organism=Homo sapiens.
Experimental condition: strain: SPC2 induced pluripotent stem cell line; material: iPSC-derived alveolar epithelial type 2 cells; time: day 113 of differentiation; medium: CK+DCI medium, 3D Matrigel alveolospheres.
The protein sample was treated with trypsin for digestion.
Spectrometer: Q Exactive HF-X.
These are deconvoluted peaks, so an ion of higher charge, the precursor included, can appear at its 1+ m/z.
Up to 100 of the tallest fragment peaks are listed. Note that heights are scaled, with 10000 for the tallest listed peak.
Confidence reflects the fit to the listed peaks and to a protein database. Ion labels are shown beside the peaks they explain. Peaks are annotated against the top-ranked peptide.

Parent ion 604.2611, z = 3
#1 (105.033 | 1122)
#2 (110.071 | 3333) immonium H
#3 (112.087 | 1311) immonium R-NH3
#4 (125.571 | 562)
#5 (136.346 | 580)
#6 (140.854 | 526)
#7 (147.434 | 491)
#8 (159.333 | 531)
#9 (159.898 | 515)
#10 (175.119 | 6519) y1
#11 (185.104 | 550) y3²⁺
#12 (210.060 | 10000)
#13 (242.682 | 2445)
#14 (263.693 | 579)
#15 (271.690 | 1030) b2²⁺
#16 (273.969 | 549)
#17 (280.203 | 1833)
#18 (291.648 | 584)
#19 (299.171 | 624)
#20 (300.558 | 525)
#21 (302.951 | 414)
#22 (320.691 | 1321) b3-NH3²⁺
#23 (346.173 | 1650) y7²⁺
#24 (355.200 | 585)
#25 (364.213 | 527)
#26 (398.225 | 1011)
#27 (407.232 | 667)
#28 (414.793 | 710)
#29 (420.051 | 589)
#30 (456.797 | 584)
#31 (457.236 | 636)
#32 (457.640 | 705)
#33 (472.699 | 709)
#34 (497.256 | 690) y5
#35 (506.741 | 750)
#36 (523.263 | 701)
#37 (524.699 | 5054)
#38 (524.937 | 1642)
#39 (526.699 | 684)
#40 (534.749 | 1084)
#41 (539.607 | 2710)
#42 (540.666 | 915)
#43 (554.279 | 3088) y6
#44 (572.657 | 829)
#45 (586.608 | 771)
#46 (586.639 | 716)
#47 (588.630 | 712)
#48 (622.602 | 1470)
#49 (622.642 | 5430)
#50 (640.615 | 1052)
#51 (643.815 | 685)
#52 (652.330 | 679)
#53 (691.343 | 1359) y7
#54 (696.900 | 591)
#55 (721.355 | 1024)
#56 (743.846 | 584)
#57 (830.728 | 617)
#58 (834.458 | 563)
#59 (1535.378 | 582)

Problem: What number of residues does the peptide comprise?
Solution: Length: 13 residues.

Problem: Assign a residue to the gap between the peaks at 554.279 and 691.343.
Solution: The separation is 137.064, consistent with histidine (H) at residue mass 137.059.

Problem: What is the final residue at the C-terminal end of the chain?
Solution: R, arginine.

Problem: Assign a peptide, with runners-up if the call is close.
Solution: (tmt)-RRDS(ph)S(ph)EHGAGGHR
Chance of being right: 99%

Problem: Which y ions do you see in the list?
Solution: y1, y3, y5, y6 and y7.

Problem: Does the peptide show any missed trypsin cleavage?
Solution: n = 2; after R1 and R2.